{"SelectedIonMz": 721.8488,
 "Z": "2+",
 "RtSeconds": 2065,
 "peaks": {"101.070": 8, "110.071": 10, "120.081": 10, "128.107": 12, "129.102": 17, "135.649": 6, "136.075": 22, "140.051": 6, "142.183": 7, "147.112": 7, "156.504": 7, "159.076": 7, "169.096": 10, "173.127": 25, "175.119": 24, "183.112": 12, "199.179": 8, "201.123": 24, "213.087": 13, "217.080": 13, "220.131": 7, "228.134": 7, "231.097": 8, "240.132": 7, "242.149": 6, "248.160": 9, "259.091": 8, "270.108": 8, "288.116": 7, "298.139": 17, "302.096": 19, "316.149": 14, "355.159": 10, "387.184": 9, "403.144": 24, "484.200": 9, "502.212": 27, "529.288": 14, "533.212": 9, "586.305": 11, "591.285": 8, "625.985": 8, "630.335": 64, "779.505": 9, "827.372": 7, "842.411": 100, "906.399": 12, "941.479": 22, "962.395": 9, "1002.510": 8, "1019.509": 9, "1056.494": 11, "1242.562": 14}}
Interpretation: VTDADVPDTPAWR
Estimated confidence: 0.99
Calculated monoisotopic mass: 1441.6838 Da
Mass error: -0.5 ppm
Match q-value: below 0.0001
Source protein: Cadherin-1 (CDH1, F1PAA9)
Protein positions: 400-412
Neutral mass: 1441.683 Da
Peaks accounted for:
169.096  int. PA
173.127  a2
175.119  y1
183.112  b2-H2O
201.123  b2
213.087  int. PD
217.080  int. TD
270.108  int. TDA-H2O
288.116  int. TDA
298.139  b3-H2O
302.096  int. DAD
316.149  b3
387.184  b4
403.144  int. TDAD
484.200  b5-H2O
502.212  b5
529.288  y4
630.335  y5
842.411  y7
941.479  y8
1056.494  y9
1242.562  y11

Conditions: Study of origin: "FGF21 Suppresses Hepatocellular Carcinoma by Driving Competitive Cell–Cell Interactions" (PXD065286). The origin of the sample is Canis lupus familiaris. Experimental condition: strain: MDCK; material: cells; genotype: FLAG-tagged ASK1 stable expression with tetracycline-inducible Scrib shRNA; extract: biotin switch, anti-FLAG immunoprecipitation of ASK1, trypsin digest. Proteins were digested with trypsin. The spectra were recorded on Q Exactive.